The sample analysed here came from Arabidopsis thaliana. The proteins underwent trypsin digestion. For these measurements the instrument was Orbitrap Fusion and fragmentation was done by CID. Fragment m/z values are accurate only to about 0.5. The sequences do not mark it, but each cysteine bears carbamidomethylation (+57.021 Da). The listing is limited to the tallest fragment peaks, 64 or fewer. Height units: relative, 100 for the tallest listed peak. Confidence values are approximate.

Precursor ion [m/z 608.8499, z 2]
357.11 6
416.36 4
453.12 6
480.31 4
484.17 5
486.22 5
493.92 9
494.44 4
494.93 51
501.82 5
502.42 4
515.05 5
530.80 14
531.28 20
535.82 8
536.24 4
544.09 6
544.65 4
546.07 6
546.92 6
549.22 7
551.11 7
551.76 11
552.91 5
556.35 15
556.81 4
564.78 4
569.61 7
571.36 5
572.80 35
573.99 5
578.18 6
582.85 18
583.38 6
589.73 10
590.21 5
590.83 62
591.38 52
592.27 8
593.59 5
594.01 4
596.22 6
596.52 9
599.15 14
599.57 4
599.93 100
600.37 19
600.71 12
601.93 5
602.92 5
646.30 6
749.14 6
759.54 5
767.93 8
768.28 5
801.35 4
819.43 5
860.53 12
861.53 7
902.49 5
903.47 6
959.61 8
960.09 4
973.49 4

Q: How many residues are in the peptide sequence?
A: Residues: 10.

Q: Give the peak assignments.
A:
y3	416.36
y4	531.28
y5	646.30
y6	759.54
y7	860.53
y8	959.61
b3	357.11
b5	571.36
b7	801.35
prec-H2O(2+)	599.93
y7+i	861.53

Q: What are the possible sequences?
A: EKVTIDDLRK
Reliability: 0.99

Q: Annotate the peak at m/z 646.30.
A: m/z: 646.30 | Ion: y5 | Description: the last 5 residues (DDLRK), charge 1+

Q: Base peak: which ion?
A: Ion prec-H2O(2+) is the peak at m/z 599.93: the whole peptide after loss of water.

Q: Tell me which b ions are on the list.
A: b3, b5 and b7.

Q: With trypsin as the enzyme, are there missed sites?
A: The enzyme failed to cut after K2 and R9, giving a count of 2.